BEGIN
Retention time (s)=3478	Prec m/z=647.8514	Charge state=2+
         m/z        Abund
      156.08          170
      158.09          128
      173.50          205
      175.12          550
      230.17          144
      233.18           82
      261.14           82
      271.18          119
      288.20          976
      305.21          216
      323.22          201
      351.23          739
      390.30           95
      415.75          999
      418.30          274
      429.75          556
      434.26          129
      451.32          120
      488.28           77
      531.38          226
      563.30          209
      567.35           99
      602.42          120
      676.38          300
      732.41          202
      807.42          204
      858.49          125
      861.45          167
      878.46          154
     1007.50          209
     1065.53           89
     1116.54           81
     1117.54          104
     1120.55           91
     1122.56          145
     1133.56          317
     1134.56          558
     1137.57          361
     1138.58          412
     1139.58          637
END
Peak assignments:
175.12: y1
288.20: y2
488.28: y4
732.41: y6
861.45: y7
434.26: b1
563.30: b2
676.38: b3
807.42: b4
878.46: b5
1007.50: b6
158.09: y1-NH3
271.18: y2-NH3
305.21: whole tag
Likeliest peptide: [TMTpro]-EELMAELR [99%]
PTMs: a TMTpro tag on the N-terminus
Calculated mass: 1293.6923 Da
Matched intensity: 34%
Bond coverage: 7 of 7
Measured neutral mass: 1293.688 Da
Order not shown by the fragments: none

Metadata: The sample was prepared from Rattus norvegicus. The sample: material: whole brain. The proteins were cleaved with trypsin. Spectra were recorded on Orbitrap Fusion using HCD fragmentation.